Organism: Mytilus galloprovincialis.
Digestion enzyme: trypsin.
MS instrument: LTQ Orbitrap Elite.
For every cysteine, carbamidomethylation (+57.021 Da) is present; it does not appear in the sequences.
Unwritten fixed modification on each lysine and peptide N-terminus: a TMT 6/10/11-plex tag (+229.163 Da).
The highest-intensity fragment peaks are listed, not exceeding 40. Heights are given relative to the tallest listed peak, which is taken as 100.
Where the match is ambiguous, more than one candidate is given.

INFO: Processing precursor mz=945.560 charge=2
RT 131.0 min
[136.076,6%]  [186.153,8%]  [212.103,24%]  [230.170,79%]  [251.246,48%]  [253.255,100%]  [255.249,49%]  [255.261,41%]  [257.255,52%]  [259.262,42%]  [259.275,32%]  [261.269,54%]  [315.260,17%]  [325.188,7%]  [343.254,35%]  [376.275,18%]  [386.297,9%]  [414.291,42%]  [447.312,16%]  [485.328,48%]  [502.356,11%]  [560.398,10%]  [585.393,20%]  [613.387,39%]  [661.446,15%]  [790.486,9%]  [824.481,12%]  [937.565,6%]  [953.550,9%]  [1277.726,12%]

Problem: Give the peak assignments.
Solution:
230.170 intact tag
485.328 b_3
414.291 b_2
613.387 b_4
343.254 b_1
585.393 a_4
376.275 y_1
315.260 a_1
447.312 y_2
661.446 y_4
824.481 b_6
1277.726 y_9
560.398 y_3
953.550 y_6
386.297 a_2
790.486 y_5
325.188 int(PNI)
937.565 b_7
136.076 immonium Y

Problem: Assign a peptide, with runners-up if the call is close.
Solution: LAAQPNIYETIAK (confidence 99%)

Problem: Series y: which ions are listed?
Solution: y1, y2, y3, y4, y5, y6 and y9.

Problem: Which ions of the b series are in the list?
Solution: b1, b2, b3, b4, b6 and b7.